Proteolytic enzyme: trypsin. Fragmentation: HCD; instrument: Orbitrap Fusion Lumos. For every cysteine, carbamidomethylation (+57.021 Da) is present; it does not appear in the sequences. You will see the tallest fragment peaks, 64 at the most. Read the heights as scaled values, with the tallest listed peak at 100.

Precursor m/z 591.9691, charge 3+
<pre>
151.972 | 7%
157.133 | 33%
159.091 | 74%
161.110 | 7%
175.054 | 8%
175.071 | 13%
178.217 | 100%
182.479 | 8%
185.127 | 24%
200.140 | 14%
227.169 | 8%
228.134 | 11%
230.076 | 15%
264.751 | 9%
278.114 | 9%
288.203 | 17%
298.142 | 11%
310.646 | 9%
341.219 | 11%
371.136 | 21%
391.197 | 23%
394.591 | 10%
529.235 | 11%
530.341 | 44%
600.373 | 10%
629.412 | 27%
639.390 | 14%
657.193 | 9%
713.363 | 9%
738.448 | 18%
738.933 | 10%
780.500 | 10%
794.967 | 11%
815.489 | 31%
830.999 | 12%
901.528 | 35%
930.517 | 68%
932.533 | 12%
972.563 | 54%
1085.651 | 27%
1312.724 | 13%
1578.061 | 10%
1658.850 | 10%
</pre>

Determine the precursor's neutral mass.
That works out to 1772.885 Da: (m/z − 1.00728) × 3.

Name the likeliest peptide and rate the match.
DSWLDNIDWVK(gg)IR
Chance of being right: 0.99

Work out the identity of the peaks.
immonium W: 159.091
a2: 175.071
y2: 288.203
b3-H2O: 371.136
y3: 530.341
y4: 629.412
y5: 815.489
y6: 930.517

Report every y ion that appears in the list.
y2, y3, y4, y5 and y6.

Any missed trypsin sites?
Zero.

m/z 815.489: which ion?
That's y5 at m/z 815.489, in other words the last 5 residues (WVKIR), charge 1+.